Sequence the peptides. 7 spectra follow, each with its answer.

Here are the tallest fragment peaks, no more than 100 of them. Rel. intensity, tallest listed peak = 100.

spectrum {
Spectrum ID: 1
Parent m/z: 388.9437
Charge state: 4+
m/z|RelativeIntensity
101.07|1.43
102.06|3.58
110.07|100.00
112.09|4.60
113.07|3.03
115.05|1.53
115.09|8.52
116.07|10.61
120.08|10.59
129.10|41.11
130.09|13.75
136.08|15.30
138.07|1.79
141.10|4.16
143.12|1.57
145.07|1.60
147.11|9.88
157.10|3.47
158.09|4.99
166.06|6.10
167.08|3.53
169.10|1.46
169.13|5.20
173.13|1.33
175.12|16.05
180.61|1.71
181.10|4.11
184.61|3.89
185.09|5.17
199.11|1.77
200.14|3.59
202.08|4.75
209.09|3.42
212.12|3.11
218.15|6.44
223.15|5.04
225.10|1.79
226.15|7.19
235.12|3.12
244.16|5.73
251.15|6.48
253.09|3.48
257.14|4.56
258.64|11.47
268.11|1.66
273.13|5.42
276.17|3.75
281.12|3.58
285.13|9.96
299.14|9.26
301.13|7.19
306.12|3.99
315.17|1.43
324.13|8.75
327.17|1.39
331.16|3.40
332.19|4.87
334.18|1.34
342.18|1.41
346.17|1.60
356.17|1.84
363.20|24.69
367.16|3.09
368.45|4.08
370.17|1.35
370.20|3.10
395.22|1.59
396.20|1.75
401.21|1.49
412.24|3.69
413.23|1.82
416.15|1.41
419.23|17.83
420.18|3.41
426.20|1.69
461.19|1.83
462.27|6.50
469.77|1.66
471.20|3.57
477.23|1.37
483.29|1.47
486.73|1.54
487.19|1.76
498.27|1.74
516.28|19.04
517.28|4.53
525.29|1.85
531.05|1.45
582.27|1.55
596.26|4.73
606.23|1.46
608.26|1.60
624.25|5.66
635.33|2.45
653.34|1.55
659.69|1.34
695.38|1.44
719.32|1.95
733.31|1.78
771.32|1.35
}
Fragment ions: 147.11: y1 +K, 218.15: y2 +A, 332.19: y3 +N, 419.23: y4 +S, 516.28: y5 +P, 258.64: y5(2+), 653.34: y6 +H, 327.17: y6(2+), 477.23: y8(2+) +HY, 426.20: y11(3+) +HAD, 276.17: b2 +KF, 413.23: b3 +H, 346.17: b8(3+), 129.10: y1-H2O, 130.09: y1-NH3, 200.14: y2-H2O, 315.17: y3-NH3, 401.21: y4-H2O, 498.27: y5-H2O, 635.33: y6-H2O, 395.22: b3-H2O, 396.20: b3-NH3, 582.27: b5-NH3, 719.32: b6-NH3, 157.10: internal PS-CO, 167.08: internal PS-H2O, 185.09: internal PS, 202.08: internal SN, 225.10: internal DH-CO, 235.12: internal HP, 253.09: internal DH, 257.14: internal FH-CO, 273.13: internal HY-CO, 281.12: internal PSN-H2O, 285.13: internal FH, 299.14: internal PSN, 301.13: internal HY, 324.13: internal HAD, 356.17: internal FHA, 416.15: internal DHY, 461.19: internal HADH, 471.20: internal FHAD, 487.19: internal ADHY, 110.07: Imm-H, 120.08: Imm-F, 136.08: Imm-Y
Top candidate: KFHADHYHPSNAK via the M+1 peak (near certain)
Elemental formula: C70H98N22O19

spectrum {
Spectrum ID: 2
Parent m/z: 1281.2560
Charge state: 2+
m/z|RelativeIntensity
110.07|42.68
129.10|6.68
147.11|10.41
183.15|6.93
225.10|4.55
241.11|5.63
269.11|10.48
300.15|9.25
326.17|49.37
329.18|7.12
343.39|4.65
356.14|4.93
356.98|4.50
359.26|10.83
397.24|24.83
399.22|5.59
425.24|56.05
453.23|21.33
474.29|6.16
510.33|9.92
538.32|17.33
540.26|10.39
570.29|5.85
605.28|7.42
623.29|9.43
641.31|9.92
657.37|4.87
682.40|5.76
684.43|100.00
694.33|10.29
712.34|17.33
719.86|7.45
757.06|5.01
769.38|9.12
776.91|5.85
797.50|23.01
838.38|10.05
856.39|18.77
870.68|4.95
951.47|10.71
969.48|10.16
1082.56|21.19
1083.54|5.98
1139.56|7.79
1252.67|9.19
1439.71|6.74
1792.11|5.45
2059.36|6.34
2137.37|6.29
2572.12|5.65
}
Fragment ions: 147.11: y1 +K, 359.26: y3 +VL, 474.29: y4 +D, 684.43: y6 +PL, 797.50: y7 +L, 1792.11: y17, 453.23: b4, 540.26: b5 +S, 641.31: b6 +T, 712.34: b7 +A, 769.38: b8 +G, 856.39: b9 +S, 969.48: b10 +L, 1082.56: b11 +I, 570.29: b12(2+) +G, 1252.67: b13 +I, 719.86: b15(2+) +GE, 129.10: y1-H2O, 623.29: b6-H2O, 694.33: b7-H2O, 838.38: b9-H2O, 951.47: b10-H2O, 225.10: internal HS, 241.11: internal MH-CO, 269.11: internal MH, 300.15: internal IGE, 326.17: internal PLD, 329.18: internal AGSL, 399.22: internal GEIV, 425.24: internal PLDV, 538.32: internal PLDVL, 110.07: Imm-H
Top candidate: AIMHSTAGSLIGIGEIVLLPLDVLK via the M+1 peak (near certain)
Elemental formula: C117H202N28O33S

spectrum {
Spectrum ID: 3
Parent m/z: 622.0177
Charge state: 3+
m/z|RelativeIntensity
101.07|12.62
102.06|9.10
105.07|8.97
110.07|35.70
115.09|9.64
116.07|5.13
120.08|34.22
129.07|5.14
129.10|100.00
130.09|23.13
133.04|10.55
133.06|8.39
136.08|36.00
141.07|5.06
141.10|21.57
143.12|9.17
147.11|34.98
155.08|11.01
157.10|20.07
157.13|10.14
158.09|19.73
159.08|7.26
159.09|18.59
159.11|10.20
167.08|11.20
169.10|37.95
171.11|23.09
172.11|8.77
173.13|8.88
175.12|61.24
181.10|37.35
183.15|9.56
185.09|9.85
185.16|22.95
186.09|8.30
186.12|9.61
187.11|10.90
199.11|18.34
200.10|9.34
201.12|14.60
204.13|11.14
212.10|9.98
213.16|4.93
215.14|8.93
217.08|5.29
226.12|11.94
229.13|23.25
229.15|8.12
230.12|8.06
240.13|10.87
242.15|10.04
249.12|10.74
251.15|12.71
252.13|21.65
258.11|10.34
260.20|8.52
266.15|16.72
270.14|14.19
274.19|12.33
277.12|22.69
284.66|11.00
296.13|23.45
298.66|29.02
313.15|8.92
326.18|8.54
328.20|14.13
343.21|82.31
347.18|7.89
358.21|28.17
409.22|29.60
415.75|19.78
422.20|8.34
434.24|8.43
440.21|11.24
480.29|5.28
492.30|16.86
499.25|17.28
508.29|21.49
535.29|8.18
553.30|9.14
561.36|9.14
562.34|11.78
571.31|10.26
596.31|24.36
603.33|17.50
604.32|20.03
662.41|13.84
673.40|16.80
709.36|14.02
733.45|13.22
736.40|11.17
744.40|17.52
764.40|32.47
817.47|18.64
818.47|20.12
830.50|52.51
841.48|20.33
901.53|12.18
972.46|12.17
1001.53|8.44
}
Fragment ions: 147.11: y1 +K, 260.20: y2 +L, 561.36: y5 +STL, 662.41: y6 +T, 733.45: y7 +A, 830.50: y8 +P, 415.75: y8(2+), 901.53: y9 +A, 499.25: b5, 596.31: b6 +P, 298.66: b6(2+), 347.18: b7(2+) +P, 764.40: b8 +A, 129.10: y1-H2O, 130.09: y1-NH3, 229.15: y4-NH3(2+), 313.15: b3-H2O, 736.40: a8
Top candidate: SDKPAPPAPTAPATSTLLK via the M+1 peak (near certain)
Elemental formula: C83H139N21O27

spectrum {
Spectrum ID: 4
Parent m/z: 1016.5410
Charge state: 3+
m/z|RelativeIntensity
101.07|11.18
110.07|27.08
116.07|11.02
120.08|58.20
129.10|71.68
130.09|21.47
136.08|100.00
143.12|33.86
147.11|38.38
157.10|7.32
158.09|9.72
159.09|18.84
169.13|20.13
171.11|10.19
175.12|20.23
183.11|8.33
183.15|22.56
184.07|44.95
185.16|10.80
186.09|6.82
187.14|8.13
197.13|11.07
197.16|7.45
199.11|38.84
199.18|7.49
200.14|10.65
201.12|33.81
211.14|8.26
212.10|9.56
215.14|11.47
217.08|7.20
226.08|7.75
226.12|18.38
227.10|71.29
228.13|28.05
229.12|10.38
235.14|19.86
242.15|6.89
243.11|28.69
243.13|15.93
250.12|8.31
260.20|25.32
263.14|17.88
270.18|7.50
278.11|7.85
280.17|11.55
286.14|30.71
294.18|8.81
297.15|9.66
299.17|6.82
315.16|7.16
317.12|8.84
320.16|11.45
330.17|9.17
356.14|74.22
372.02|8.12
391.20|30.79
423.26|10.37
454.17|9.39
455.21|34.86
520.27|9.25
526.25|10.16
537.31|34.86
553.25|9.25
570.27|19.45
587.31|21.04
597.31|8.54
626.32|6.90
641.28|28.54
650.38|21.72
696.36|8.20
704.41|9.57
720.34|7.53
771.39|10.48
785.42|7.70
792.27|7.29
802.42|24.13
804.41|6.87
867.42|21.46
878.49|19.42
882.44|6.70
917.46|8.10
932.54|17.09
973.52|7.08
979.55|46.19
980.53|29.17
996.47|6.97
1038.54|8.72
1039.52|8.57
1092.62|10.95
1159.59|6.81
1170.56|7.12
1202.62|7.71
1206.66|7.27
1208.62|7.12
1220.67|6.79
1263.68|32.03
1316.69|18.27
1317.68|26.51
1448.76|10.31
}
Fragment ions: 147.11: y1 +K, 260.20: y2 +I, 423.26: y3 +Y, 537.31: y4 +N, 650.38: y5 +I, 878.49: y7 +DI, 979.55: y8 +T, 1092.62: y9 +I, 1206.66: y10 +N, 1263.68: y11 +G, 1448.76: y13 +NA, 171.11: b2 +GL, 526.25: b5 +PEE, 696.36: b7 +VA, 129.10: y1-H2O, 130.09: y1-NH3, 520.27: y4-NH3, 1317.68: y12-NH3, 1316.69: y24-H2O(2+), 143.12: a2, 243.11: internal NAG, 286.14: internal VAD, 315.16: internal ADK, 320.16: internal GVY, 330.17: internal ITD, 356.14: internal PEE, 391.20: internal YVQ, 455.21: internal PEEV, 641.28: internal PEEVAD, 101.07: Imm-Q, 136.08: Imm-Y
Top candidate: GLPEEVADKIGVYVQNAGNITDIINYIK via the M+1 peak (very likely) or GLPEEVADKIGVYVQ(+0.98)NAGNITDIINYIK (long shot)
A deamidated peptide is hard to tell from a heavier isotope of the unmodified one.
Elemental formula: C137H220N34O44

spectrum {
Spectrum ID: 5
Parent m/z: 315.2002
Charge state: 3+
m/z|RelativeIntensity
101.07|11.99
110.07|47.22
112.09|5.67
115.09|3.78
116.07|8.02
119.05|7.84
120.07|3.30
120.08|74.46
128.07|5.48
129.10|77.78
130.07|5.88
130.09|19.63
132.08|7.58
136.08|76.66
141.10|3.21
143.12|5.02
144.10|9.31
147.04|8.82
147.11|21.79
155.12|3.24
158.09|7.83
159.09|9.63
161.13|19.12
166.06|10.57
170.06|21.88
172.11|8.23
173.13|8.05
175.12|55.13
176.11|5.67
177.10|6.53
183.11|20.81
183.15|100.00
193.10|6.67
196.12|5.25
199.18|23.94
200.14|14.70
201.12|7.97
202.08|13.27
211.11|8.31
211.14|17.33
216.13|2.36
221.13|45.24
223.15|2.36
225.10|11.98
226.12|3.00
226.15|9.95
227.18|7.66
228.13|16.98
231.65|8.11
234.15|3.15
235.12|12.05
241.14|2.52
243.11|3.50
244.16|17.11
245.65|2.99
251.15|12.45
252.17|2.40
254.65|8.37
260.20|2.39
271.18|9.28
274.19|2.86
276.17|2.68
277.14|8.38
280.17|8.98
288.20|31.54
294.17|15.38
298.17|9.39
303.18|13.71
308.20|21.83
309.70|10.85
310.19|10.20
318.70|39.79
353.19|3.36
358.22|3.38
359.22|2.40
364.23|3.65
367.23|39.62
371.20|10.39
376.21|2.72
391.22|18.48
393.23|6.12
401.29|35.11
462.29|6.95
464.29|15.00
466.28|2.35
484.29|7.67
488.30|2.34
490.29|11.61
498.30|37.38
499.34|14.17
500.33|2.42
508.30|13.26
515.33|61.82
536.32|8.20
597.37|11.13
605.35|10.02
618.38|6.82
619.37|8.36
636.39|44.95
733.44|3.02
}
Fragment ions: 147.11: y1 +K, 244.16: y2 +P, 499.34: y4 +RV, 636.39: y5 +H, 318.70: y5(2+), 367.23: y6(2+) +P, 211.14: b2 +PL, 308.20: b3 +P, 129.10: y1-H2O, 130.09: y1-NH3, 226.15: y2-H2O, 619.37: y5-NH3, 310.19: y5-NH3(2+), 183.15: a2, 391.22: internal PHR, 490.29: internal PHRV, 110.07: Imm-H, 112.09: Imm-R-NH3
Top candidate: PLPHRVPK (near certain)
Elemental formula: C44H74N14O9
Precursor mass error: +2.6 ppm
Specificity: one end was not made by the enzyme

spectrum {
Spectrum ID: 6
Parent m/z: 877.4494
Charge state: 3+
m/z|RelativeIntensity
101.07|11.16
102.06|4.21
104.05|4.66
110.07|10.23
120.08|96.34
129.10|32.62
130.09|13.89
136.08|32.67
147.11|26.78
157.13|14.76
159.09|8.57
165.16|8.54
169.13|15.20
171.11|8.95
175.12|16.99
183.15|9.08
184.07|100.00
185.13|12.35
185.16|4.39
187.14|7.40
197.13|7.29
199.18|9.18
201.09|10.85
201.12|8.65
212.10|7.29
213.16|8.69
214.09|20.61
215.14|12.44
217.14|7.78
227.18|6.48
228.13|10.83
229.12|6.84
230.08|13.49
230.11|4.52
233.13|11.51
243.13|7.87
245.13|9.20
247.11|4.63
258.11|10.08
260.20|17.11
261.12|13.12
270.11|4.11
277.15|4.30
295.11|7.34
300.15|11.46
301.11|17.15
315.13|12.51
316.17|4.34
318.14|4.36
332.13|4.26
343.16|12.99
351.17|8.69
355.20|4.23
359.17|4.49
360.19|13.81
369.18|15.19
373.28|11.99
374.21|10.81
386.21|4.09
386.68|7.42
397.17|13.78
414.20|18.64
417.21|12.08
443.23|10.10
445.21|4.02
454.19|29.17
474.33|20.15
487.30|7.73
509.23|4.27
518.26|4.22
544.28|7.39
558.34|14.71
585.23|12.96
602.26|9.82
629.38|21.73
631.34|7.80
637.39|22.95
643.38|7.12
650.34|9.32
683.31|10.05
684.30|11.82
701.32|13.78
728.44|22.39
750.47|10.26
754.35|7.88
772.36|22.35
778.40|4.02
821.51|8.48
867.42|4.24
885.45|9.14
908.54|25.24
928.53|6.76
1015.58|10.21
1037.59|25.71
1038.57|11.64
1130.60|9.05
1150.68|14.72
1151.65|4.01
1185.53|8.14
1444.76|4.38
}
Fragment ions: 147.11: y1 +K, 260.20: y2 +L, 373.28: y3 +L, 187.14: y3(2+), 474.33: y4 +T, 637.39: y5 +Y, 821.51: y7 +AI, 908.54: y8 +S, 1037.59: y9 +E, 1150.68: y10 +L, 1444.76: y12 +FM(+15.99), 258.11: b2 +QE, 315.13: b3 +G, 414.20: b4 +V, 602.26: b6 +GM, 701.32: b7 +V, 772.36: b8 +A, 885.45: b9 +I, 129.10: y1-H2O, 130.09: y1-NH3, 397.17: b4-NH3, 454.19: b5-NH3, 585.23: b6-NH3, 683.31: b7-H2O, 684.30: b7-NH3, 754.35: b8-H2O, 101.07: a1, 230.11: a2, 157.13: internal AI-CO, 171.11: internal VA, 185.13: internal AI, 197.13: internal TL-H2O, 199.18: internal LL-CO, 215.14: internal TL, 227.18: internal LL, 228.13: internal IN, 230.08: internal ND, 233.13: internal M(+15.99)L-CO, 243.13: internal LE, 261.12: internal M(+15.99)L, 277.15: internal IY, 295.11: internal FM(+15.99), 301.11: internal NDA, 343.16: internal IND, 359.17: internal GMVA, 102.06: Imm-E, 104.05: Imm-M, 120.08: Imm-F, 136.08: Imm-Y
Top candidate: QEGVGMVAINDAFM(+15.99)LESAIYTLLK via the M+1 peak (very likely)
Elemental formula: C117H189N27O37S2

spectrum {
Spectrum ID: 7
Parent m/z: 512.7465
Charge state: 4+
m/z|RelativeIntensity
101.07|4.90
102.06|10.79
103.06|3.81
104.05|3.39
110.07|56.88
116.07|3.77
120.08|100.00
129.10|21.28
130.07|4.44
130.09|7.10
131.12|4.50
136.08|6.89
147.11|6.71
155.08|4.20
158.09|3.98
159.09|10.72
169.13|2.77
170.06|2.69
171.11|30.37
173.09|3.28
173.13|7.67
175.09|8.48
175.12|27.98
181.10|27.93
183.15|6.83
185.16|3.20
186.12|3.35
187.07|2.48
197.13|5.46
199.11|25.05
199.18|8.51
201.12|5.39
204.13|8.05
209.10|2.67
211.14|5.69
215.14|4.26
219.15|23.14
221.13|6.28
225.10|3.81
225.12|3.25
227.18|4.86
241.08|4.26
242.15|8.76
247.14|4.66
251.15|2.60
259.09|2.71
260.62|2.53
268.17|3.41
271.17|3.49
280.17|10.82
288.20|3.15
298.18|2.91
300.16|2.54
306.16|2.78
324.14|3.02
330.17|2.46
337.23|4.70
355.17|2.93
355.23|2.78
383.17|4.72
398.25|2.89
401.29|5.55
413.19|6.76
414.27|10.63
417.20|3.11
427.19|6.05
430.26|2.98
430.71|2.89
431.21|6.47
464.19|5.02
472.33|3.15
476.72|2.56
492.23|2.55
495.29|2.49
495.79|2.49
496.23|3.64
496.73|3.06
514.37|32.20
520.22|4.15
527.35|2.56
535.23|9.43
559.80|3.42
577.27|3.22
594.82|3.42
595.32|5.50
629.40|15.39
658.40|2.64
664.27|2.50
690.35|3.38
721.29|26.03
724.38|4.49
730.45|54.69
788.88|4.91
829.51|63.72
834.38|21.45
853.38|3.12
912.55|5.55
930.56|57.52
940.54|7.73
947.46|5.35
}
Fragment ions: 175.12: y1 +R, 464.19: y3 +C(+57.02)E, 535.23: y4 +A, 664.27: y5 +E, 721.29: y6 +G, 834.38: y7 +L, 947.46: y8 +I, 247.14: b2 +FV, 158.09: y1-NH3, 219.15: a2, 300.16: internal LGE, 383.17: internal HSSA, 102.06: Imm-E, 110.07: Imm-H, 120.08: Imm-F, 159.09: Imm-W
Top candidate: FVFWHSSAHILGEAC(+57.02)ER via the M+2 peak (near certain)
Elemental formula: C93H132N26O25S

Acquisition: Organism: Neurospora crassa. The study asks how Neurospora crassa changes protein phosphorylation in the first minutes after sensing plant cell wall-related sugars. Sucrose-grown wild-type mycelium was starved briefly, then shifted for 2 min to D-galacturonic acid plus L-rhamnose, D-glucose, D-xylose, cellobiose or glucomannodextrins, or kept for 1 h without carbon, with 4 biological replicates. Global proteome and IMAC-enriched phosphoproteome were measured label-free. Conditions of this sample: strain: FGSC 2489; genotype: wild type; medium: Vogel's salts, pre-grown on 2% sucrose; treatment: glucomannodextrins; dose: 2 mM; time: 2 minute. Digested with trypsin. The mass spectrometer was Q Exactive.